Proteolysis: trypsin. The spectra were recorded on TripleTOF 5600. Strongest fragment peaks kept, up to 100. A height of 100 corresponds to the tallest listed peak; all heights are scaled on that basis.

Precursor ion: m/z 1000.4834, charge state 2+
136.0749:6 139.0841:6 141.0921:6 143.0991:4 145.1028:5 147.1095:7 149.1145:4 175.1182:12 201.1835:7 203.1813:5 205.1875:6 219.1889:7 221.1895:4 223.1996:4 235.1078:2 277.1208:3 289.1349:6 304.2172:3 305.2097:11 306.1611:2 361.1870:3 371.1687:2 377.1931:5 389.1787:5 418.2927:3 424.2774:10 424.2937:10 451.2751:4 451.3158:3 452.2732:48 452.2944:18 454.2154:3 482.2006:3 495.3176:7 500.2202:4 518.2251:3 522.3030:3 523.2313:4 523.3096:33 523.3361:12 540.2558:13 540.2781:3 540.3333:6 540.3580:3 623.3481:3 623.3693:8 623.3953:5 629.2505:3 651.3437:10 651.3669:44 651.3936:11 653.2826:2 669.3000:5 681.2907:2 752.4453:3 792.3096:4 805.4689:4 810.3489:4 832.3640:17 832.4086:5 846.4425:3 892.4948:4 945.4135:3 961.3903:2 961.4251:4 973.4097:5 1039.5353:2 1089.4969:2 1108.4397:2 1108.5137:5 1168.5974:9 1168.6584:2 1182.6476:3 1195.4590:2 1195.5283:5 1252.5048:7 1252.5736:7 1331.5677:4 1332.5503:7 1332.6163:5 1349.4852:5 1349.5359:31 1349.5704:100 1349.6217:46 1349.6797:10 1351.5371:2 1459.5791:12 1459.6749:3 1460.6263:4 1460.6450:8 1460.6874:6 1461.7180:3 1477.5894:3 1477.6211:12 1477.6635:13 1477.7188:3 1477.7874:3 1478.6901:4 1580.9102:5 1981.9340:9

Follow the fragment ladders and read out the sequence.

Precursor (2+) at m/z 1000.4834: neutral mass 1998.952 Da.

y ladder (C-terminus first), start = water + proton (19.018):
y1 175.1182: +156.1004 = R
y2 306.1611: +131.0429 = M
y3 377.1931: +71.0320 = A
y4 540.2558: +163.0627 = Y
y5 669.3000: +129.0442 = E
y6 832.3640: +163.0640 = Y
y7 961.4251: +129.0611 = E
y9 1195.5283: +234.1032 = possibly A + Y, or F + S, or H + P (order not shown)
What is left from the last y ion to MH+: 804.43 = a gap, left open

b ladder, starting at 1.007 for a proton, read from the N-terminus:
b1 452.2732: +451.2659 = F with the terminal +304.21
b2 523.3096: +71.0364 = A
b3 651.3669: +128.0573 = Q
b(n) 1039.5353: +388.1684 = a gap, left open
b(n) 1168.5974: +129.0621 = E
b(n) 1460.6874: +292.0900 = possibly E + Y (order not shown)

b 651.3669 plus y 1195.5283 differs from the neutral mass plus two protons by 154.07 = possibly G + P (order not shown)

Sequence with mass gaps: [+304.2054]-FAQ[154.07 Da][234.1032 Da]EYEYAMR.

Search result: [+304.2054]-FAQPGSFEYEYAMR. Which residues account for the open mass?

- PG: calculated 154.074, observed 154.07
- SF: calculated 234.100, observed 234.1032
The whole peptide comes to 1998.945 Da, against 1998.952 measured.

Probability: 0.99
Interpreted peaks:
- 175.1182: y1
- 306.1611: y2
- 377.1931: y3
- 540.2558: y4
- 669.3000: y5
- 832.3640: y6
- 961.4251: y7
- 1195.5283: y9
- 1252.5048: y10
- 1349.5704: y11
- 1477.6211: y12
- 452.2732: b1
- 523.3096: b2
- 651.3669: b3
- 892.4948: b6
- 1039.5353: b7
- 1168.5974: b8
- 1460.6874: b10
- 289.1349: y2-NH3
- 523.2313: y4-NH3
- 1331.5677: y11-H2O
- 1332.5503: y11-NH3
- 1460.6263: y12-NH3
- 424.2937: a1
- 495.3176: a2
- 623.3693: a3
- 235.1078: SF internal
- 389.1787: PGSF internal
- 136.0749: imm(Y)
- 305.2097: cleaved tag